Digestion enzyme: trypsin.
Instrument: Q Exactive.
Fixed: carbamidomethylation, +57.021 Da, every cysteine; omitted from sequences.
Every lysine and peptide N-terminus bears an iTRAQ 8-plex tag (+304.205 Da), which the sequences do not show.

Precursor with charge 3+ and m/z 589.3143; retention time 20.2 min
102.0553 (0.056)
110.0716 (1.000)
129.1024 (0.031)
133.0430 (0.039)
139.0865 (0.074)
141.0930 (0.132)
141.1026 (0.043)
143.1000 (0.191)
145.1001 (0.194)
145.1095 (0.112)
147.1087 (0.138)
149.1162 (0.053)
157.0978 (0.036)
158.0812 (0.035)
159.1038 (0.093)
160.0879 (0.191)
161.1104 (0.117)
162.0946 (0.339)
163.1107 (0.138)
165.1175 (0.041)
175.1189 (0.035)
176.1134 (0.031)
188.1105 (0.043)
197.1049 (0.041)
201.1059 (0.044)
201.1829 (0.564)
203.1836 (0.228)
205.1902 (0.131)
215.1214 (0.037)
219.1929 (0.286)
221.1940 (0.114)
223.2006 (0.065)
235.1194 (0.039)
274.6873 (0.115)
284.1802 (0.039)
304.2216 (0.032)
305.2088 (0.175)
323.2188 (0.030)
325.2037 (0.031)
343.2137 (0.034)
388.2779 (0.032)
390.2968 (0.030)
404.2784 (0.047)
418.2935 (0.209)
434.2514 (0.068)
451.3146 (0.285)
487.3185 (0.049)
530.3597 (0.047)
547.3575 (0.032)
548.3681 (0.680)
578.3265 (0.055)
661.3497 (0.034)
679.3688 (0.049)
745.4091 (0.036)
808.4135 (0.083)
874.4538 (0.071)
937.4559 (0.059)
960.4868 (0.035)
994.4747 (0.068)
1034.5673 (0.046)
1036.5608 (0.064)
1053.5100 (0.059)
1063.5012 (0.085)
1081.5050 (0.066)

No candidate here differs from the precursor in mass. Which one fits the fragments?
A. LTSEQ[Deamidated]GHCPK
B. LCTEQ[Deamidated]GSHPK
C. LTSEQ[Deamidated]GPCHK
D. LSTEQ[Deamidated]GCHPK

Candidate B: LCTEQ[Deamidated]GSHPK. b and y ions with a match: 4 for A, 11 for B, 2 for C and 6 for D.

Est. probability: 99%
Annotated peaks:
mz,ion
451.3146,y1
548.3681,y2
274.6873,y2^2+
343.2137,y3^2+
418.2935,b1
578.3265,b2
679.3688,b3
808.4135,b4
937.4559,b5
994.4747,b6
1081.5050,b7
530.3597,y2-H2O
1063.5012,b7-H2O
390.2968,a1
1053.5100,a7
102.0553,imm(E)
110.0716,imm(H)
133.0430,imm(C(cam))
305.2088,intact tag